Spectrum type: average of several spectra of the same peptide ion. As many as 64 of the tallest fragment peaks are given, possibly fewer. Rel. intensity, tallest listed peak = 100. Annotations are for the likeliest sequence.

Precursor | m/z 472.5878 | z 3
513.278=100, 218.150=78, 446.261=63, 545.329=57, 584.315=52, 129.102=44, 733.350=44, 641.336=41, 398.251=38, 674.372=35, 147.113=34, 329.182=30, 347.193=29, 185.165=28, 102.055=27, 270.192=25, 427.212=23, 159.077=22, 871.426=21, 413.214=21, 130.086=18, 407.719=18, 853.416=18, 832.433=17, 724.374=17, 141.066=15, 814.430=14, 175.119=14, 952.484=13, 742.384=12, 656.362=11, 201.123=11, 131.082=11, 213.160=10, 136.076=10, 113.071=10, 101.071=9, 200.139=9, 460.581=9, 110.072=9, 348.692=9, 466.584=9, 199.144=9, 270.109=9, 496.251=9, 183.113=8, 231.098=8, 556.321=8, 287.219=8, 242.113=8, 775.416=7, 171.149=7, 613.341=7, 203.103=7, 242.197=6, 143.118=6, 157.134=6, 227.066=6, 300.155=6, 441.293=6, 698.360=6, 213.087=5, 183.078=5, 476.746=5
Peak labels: 147.113 y1, 218.150 y2, 347.193 y3, 446.261 y4, 545.329 y5, 674.372 y6, 775.416 y7, 832.433 y8, 270.192 b2, 398.251 b3, 513.278 b4, 584.315 b5, 641.336 b6, 742.384 b7, 871.426 b8, 129.102 y1-H2O, 130.086 y1-NH3, 200.139 y2-H2O, 201.123 y2-NH3, 329.182 y3-H2O, 656.362 y6-H2O, 814.430 y8-H2O, 407.719 y8-H2O²⁺, 496.251 b4-NH3, 724.374 b7-H2O, 853.416 b8-H2O, 427.212 b8-H2O²⁺, 952.484 b9-H2O, 476.746 b9-H2O²⁺, 242.197 a2, 556.321 a5, 613.341 a6, 466.584 precursor-H2O³⁺, 131.082 internal GT-CO, 141.066 internal GT-H2O, 159.077 internal GT, 171.149 internal VV-CO, 199.144 internal VV, 203.103 internal TE-CO, 213.087 internal TE-H2O, 231.098 internal TE, 300.155 internal VEA, 101.071 immonium Q, 102.055 immonium E
Rank 1: RIQN[Deamidated]AGTEVVEAK (prob. 99%)
Modifications: deamidation on N4
Chemical formula: C59H102N18O22
Theoretical neutral mass: 1414.7416 Da
Explained intensity: 81%
Bonds covered: 11 of 12
Protein: Malate dehydrogenase (mdh, P61889)
Protein positions: 205-217
Residues the ladder does not order: R1-I2

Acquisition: The sample was taken from Escherichia coli. Precursor fragmentation: HCD.